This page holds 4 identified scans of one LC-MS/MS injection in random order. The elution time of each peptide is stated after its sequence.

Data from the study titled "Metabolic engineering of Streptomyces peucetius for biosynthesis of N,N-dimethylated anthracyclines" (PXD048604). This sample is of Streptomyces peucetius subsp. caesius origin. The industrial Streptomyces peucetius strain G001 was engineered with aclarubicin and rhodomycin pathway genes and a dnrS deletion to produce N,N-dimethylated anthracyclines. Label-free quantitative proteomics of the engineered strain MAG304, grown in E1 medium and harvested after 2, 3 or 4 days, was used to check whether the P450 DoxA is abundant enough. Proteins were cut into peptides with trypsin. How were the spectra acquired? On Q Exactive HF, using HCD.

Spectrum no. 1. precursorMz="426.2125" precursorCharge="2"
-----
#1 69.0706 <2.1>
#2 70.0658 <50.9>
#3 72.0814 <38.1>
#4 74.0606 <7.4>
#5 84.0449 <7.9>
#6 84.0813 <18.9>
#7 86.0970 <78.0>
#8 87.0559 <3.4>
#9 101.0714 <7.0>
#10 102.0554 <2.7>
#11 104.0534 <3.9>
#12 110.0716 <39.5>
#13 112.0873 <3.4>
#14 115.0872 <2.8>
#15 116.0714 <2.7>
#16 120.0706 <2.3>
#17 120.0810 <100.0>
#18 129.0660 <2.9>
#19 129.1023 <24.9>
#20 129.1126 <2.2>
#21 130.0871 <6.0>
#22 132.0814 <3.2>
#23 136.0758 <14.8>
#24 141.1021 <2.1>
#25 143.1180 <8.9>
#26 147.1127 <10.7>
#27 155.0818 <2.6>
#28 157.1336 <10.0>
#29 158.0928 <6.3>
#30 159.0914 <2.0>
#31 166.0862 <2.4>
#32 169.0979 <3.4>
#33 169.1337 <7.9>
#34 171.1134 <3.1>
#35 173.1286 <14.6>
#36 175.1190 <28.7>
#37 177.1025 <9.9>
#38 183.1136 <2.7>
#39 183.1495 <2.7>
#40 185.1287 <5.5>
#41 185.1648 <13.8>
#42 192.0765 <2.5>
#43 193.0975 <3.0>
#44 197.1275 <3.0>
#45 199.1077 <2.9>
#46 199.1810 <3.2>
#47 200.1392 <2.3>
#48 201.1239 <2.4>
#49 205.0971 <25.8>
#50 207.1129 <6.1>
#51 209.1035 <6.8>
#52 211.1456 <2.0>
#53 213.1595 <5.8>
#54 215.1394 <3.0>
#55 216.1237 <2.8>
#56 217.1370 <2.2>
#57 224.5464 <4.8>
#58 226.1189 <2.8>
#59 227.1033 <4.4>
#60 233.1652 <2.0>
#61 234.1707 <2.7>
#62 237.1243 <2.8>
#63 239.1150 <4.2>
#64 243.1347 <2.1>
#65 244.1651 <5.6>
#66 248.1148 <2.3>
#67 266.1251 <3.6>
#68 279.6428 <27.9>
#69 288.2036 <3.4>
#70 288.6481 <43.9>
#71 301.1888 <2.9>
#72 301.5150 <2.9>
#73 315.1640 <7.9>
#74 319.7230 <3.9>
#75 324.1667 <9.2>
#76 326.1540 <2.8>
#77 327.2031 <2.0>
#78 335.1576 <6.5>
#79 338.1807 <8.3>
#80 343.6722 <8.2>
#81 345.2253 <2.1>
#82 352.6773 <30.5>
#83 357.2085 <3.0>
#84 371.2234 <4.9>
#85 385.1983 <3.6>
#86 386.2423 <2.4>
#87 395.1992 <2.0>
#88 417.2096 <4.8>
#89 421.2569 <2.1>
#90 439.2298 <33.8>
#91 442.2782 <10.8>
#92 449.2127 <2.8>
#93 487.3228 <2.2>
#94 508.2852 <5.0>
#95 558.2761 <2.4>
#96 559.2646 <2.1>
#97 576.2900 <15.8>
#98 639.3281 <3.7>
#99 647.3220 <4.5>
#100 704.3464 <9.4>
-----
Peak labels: 74.0606 [imm. T], 101.0714 [int GA-CO], 110.0716 [imm. H], 112.0873 [imm. R-NH3], 120.0810 [imm. F], 129.0660 [int GA], 129.1126 [imm. R], 136.0758 [imm. Y], 158.0928 [y1-NH3], 175.1190 [y1], 177.1025 [a2], 205.0971 [b2], 209.1035 [int AH], 239.1150 [int HT], 266.1251 [int GAH], 279.6428 [y4-H2O++], 288.6481 [y4++], 315.1640 [y5-H2O++], 324.1667 [y5++], 338.1807 [y2], 343.6722 [y6-H2O++], 352.6773 [y6++], 417.2096 [precursor-H2O++], 439.2298 [y3], 558.2761 [y4-H2O], 559.2646 [y4-NH3], 576.2900 [y4], 647.3220 [y5], 704.3464 [y6]
Likeliest peptide: FGAHTYR
Certainty: very high, 99%
Close rivals: n/a
Retention time: 36.0 min

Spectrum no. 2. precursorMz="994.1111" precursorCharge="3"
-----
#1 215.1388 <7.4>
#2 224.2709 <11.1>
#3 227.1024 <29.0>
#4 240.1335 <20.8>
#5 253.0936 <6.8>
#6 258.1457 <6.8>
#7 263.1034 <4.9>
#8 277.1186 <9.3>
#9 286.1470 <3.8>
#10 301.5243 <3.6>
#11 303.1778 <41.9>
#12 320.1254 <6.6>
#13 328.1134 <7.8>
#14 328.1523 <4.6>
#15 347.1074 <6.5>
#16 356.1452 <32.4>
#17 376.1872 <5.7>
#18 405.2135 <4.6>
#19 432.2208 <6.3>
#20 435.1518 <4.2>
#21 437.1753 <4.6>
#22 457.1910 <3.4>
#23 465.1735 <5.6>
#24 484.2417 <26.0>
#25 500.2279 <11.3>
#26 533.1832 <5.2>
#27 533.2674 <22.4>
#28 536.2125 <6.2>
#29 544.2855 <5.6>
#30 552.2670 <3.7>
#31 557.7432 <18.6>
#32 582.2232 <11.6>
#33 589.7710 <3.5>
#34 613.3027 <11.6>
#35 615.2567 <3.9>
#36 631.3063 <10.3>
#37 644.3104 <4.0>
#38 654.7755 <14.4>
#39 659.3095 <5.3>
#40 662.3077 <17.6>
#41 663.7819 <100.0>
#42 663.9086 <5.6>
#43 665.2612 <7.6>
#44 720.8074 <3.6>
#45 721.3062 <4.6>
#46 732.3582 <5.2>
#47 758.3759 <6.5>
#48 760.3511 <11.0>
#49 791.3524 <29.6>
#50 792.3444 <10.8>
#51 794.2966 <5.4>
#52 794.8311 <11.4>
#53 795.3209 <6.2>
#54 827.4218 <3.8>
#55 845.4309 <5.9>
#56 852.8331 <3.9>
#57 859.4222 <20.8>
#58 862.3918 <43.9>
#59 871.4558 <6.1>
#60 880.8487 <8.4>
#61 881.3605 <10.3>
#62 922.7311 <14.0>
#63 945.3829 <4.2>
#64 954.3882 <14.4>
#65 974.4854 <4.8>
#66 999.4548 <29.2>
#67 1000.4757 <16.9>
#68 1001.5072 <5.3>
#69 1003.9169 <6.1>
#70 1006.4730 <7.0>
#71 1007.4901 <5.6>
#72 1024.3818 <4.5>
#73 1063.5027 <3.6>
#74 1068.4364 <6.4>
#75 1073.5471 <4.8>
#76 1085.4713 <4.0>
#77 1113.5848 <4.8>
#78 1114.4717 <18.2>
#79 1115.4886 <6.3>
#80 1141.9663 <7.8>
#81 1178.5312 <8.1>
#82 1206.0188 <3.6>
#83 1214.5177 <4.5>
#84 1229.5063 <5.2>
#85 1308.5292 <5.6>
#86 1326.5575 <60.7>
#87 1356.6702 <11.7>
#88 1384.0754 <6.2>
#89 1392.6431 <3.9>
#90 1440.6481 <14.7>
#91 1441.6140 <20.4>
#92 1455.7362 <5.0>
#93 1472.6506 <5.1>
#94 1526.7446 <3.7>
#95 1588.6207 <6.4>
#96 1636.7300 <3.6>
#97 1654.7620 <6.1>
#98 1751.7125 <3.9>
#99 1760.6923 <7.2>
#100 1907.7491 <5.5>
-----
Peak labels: 215.1388 [b2], 227.1024 [int PE], 240.1335 [int EK-H2O], 253.0936 [int DH], 258.1457 [int EK], 263.1034 [int DF], 277.1186 [int FE], 286.1470 [y2-NH3], 303.1778 [y2], 320.1254 [int FGD], 328.1134 [int DPD], 328.1523 [int TPE], 356.1452 [int PEE], 376.1872 [int FEV], 405.2135 [int EKF], 432.2208 [y3], 435.1518 [int GDFD], 457.1910 [int TPEE], 465.1735 [int PDDH], 484.2417 [int PEEK], 500.2279 [y8++], 533.2674 [y4], 536.2125 [int PDDHA], 552.2670 [b5-H2O], 557.7432 [y9++], 615.2567 [y10++], 631.3063 [int PEEKF], 644.3104 [y5-H2O], 654.7755 [y11-H2O++], 662.3077 [y5], 663.7819 [y11++], 721.3062 [y12++], 760.3511 [int PEEKFE], 791.3524 [y6], 794.8311 [y13++], 827.4218 [b7-H2O], 845.4309 [b7], 862.3918 [y7], 880.8487 [y15++], 922.7311 [y23+++], 945.3829 [y16-H2O++], 954.3882 [y16++], 974.4854 [b8], 999.4548 [y8], 1003.9169 [y17++], 1068.4364 [y18++], 1073.5471 [b9], 1114.4717 [y9], 1141.9663 [y19++], 1206.0188 [y20++], 1229.5063 [y10], 1308.5292 [y11-H2O], 1326.5575 [y11], 1392.6431 [b12], 1588.6207 [y13], 1636.7300 [b14-H2O], 1654.7620 [b14], 1760.6923 [y15], 1907.7491 [y16]
Likeliest peptide: LTPEEKFEVFGDFDPDDHAEETEQR
Certainty: very high, 99%
Close rivals: n/a
Retention time: 50.7 min

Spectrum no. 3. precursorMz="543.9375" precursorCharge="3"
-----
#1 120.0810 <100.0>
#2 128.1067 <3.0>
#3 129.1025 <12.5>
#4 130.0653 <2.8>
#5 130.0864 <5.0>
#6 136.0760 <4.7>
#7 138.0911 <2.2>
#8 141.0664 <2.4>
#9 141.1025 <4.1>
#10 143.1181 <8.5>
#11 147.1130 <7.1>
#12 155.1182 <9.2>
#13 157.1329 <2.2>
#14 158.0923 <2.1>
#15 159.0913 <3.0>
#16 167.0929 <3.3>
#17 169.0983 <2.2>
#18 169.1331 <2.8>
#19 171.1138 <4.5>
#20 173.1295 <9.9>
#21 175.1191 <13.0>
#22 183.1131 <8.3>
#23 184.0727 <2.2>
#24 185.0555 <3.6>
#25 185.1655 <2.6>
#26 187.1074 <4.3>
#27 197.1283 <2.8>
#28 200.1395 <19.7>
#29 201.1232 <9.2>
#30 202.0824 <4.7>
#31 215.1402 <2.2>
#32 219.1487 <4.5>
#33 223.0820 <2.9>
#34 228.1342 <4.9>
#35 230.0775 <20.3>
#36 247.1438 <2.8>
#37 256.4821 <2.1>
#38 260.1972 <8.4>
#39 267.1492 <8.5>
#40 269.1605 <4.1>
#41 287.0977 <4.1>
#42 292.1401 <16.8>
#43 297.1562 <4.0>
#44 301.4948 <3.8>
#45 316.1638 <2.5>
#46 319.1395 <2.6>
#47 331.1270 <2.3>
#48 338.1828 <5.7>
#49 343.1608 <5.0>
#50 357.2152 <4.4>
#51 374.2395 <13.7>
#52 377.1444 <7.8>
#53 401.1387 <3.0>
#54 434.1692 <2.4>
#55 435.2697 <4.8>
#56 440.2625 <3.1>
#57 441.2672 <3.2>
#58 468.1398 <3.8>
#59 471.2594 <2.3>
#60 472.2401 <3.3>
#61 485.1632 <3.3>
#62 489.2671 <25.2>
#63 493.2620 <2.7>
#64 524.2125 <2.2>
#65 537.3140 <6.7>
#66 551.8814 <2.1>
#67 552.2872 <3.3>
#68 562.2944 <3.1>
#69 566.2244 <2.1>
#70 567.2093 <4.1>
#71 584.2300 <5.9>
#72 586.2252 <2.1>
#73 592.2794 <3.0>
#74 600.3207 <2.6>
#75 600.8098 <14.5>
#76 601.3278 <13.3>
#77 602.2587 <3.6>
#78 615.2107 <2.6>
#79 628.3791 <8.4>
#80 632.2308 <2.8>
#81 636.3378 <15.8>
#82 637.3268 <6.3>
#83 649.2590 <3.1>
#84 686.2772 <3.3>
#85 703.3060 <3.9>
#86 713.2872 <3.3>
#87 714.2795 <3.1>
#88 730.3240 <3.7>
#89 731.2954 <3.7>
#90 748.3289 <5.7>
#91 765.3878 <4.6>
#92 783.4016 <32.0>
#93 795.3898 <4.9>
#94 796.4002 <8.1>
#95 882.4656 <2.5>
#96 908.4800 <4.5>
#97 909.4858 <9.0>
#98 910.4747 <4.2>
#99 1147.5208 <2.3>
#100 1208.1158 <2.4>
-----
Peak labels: 120.0810 [imm. F], 129.1025 [y1-H2O], 130.0864 [y1-NH3], 147.1130 [y1], 173.1295 [a2], 183.1131 [b2-H2O], 200.1395 [int NL-CO], 201.1232 [b2], 202.0824 [int ND-CO], 219.1487 [int FV-CO], 228.1342 [int NL], 230.0775 [int ND], 247.1438 [int FV], 260.1972 [y2], 287.0977 [int NDG], 297.1562 [b3-H2O], 319.1395 [int GNF], 331.1270 [int TND], 343.1608 [int N(deam)NL], 357.2152 [y3-NH3], 374.2395 [y3], 377.1444 [int FN(deam)N], 401.1387 [int NDGN], 434.1692 [int DGNF], 471.2594 [y4-H2O], 472.2401 [y4-NH3], 489.2671 [y4], 524.2125 [int FFN(deam)N], 584.2300 [b6-NH3], 600.8098 [y10++], 636.3378 [y5], 730.3240 [b7-H2O], 731.2954 [b7-NH3], 748.3289 [b7], 783.4016 [y6], 882.4656 [y7]
Likeliest peptide: VTNDGNFVFFN(deam)NLK
Certainty: very high, 98%
Close rivals: n/a
Retention time: 56.0 min

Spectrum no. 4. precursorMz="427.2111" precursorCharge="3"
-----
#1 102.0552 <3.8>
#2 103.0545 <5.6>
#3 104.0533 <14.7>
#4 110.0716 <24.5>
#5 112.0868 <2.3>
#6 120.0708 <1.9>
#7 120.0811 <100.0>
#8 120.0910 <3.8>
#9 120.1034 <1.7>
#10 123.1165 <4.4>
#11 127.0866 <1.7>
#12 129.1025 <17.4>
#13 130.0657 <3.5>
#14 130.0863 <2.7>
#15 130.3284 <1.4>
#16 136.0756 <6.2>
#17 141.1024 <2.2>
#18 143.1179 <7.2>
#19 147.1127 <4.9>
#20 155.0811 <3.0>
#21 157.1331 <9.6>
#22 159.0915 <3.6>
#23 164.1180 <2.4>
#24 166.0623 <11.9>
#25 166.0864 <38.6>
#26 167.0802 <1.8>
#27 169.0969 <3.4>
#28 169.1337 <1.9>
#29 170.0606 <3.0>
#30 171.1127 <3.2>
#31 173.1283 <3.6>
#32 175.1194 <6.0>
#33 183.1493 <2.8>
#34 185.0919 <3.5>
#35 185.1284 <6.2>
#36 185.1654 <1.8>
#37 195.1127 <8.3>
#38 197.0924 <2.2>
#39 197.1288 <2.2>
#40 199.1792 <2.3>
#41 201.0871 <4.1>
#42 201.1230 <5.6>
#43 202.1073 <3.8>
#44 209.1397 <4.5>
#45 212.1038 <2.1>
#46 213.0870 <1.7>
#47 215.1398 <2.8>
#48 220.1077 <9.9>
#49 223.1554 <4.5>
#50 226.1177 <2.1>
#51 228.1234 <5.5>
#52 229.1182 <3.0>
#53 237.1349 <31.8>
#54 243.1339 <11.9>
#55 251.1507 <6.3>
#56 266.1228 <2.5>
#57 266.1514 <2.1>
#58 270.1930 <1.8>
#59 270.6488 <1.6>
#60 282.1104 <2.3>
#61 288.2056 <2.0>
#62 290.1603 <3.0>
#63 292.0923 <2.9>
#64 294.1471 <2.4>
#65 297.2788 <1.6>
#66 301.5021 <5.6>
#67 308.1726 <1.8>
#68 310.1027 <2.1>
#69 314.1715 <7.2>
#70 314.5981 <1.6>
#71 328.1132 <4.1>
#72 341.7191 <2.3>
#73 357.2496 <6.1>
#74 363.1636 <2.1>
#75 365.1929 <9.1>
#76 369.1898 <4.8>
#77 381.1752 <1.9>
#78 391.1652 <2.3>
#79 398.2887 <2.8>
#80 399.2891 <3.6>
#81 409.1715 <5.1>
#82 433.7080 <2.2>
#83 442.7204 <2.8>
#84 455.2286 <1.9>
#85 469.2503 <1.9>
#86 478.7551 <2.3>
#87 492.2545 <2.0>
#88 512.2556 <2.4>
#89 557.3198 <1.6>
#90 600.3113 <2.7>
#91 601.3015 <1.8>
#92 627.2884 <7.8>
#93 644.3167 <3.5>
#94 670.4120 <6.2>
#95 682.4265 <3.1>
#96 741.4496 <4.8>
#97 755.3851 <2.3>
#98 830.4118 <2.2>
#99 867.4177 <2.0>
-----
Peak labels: 102.0552 [imm. E], 104.0533 [imm. M], 110.0716 [imm. H], 120.0811 [imm. F], 166.0864 [y1], 201.1230 [int VE-CO], 209.1397 [a2], 229.1182 [int VE], 237.1349 [b2], 266.1228 [int HQ], 365.1929 [b3], 369.1898 [b6-H2O++], 492.2545 [b8++], 627.2884 [b5], 755.3851 [b6]
Likeliest peptide: VHQFDKVEMF
Certainty: very high, 99%
Close rivals: n/a
Retention time: 42.0 min